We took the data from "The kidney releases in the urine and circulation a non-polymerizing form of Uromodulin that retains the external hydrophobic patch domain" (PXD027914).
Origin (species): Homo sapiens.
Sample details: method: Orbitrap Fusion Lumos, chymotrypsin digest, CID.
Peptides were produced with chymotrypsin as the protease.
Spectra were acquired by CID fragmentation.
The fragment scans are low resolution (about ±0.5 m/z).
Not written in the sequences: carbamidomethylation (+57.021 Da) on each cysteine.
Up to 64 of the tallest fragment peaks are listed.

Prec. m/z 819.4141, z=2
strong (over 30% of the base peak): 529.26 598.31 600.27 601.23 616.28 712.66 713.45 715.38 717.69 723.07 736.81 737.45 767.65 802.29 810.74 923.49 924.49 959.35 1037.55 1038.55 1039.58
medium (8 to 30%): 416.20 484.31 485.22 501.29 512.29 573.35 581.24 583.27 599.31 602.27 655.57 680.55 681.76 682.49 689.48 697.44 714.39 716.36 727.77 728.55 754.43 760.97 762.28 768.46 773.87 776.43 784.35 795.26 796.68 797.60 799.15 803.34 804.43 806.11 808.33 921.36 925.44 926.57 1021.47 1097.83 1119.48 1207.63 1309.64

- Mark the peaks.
  y(3) 485.22, a(6) 573.35, b(6)-H2O or y(4)-NH3 583.27, y(4) 600.27, y(12)++ 712.66, b(7) 715.38, b(7) isotope 716.36, a(8) 784.35, b(8)-NH3 795.26, prec-H2O++ 810.74, y(7) 923.49, b(10)-NH3 1021.47, y(8) 1037.55, b(10) 1038.55, b(10) isotope 1039.58, y(10) 1207.63, b(12) 1309.64

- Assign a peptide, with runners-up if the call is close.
  DVTDGINPLIDRYF
Confidence: high

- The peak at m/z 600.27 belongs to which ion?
  The signal at m/z 600.27 is annotated y(4): the last 4 residues (DRYF), charge 1+.

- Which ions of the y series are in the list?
  y3, y4, y7, y8, y10 and y12.

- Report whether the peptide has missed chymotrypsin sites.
  Cleavage did not occur after L9 and Y13; the total is 2.